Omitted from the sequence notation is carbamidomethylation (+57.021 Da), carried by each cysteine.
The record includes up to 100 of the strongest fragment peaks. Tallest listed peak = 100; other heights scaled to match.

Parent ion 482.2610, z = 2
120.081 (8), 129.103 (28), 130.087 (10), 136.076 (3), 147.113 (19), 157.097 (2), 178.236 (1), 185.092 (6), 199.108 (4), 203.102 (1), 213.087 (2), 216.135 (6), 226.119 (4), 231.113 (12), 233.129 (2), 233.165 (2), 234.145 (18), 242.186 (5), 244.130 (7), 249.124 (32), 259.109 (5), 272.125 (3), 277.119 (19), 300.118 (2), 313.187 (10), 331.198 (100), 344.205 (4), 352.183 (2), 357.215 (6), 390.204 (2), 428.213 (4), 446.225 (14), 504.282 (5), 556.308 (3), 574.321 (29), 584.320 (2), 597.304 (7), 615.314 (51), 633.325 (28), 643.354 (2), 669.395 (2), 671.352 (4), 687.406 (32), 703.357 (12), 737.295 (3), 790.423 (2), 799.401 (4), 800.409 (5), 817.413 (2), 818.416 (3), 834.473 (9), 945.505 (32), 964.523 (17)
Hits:
#1 EFIKDPSK 0.99
Chemical formula: C44H70N10O14; Explained intensity: 79%; Bond coverage: 7 of 7; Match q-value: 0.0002; Order not shown by the fragments: none
Labelled peaks: immonium F (120.08), y1-18 (129.10), y1-17 (130.09), y1 (147.11), int PS-28 (157.10), int PS (185.09), int DP (213.09), y2-18 (216.14), y2 (234.15), int IK (242.19), int KD (244.13), a2 (249.12), b2-18 (259.11), b2 (277.12), int DPS (300.12), y3-18 (313.19), y3 (331.20), y6^2+ (344.21), int IKD (357.22), b3 (390.20), y4-18 (428.21), y4 (446.23), int FIKD (504.28), y5-18 (556.31), y5 (574.32), b5-18 (615.31), b5 (633.33), y6-18 (669.40), y6 (687.41), b7-18 (799.40), b7 (817.41), y7 (834.47)

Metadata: The study covers Spodoptera frugiperda and Trichoplusia ni. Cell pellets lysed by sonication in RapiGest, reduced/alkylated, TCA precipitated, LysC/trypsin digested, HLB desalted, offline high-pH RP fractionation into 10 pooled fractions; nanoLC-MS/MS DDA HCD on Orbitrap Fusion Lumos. Experimental condition: strain: High Five; material: cells; extract: tryptic peptides, high pH reversed-phase prefractionated; method: MaxQuant Andromeda peak list, HCD FTMS. Cleavage enzyme: trypsin. Peaks come from MaxQuant's processed lists, in which most multiply charged fragments are given as 1+.